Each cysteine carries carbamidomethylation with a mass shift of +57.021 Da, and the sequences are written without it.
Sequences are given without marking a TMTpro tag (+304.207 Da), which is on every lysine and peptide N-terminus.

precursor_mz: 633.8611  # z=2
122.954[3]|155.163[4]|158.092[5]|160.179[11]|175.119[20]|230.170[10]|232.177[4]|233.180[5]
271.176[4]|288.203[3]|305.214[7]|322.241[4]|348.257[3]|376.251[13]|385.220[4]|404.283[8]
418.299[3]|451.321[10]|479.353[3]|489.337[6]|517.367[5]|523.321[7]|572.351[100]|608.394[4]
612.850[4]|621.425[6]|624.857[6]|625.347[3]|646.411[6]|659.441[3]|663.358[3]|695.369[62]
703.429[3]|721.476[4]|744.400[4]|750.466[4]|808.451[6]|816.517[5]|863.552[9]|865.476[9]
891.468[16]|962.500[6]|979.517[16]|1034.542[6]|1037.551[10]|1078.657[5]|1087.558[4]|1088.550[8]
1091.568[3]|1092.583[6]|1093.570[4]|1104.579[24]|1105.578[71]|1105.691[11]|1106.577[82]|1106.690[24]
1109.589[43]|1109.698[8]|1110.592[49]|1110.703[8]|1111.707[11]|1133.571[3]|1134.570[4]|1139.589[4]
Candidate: AFGDLGNLR - near certain, 99%
Calculated monoisotopic mass: 1265.7053 Da | Precursor error: +1.9 ppm | Backbone bonds with an ion: 7 of 8 | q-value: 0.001 | Taxon: Mus musculus | Precursor neutral mass: 1265.708 Da
Ion assignments:
ion	m/z
y1	175.119
y2	288.203
y5	572.351
y7	744.400
y8	891.468
b1	376.251
b2	523.321
b4	695.369
b5	808.451
b6	865.476
b7	979.517
y1-NH3	158.092
y2-NH3	271.176
y3-NH3	385.220
a1	348.257
precursor-H2O^2+	624.857
precursor-NH3^2+	625.347
cleaved tag	305.214

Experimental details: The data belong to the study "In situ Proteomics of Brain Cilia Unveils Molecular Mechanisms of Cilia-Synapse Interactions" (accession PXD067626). Taxonomy: Mus musculus. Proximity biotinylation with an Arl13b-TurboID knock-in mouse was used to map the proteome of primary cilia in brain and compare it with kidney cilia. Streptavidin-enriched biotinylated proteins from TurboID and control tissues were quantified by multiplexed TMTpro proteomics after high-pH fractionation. Conditions of this sample: extract: streptavidin-enriched biotinylated proteins; fraction: fraction 8. Protease used: trypsin. Fragmentation type: HCD.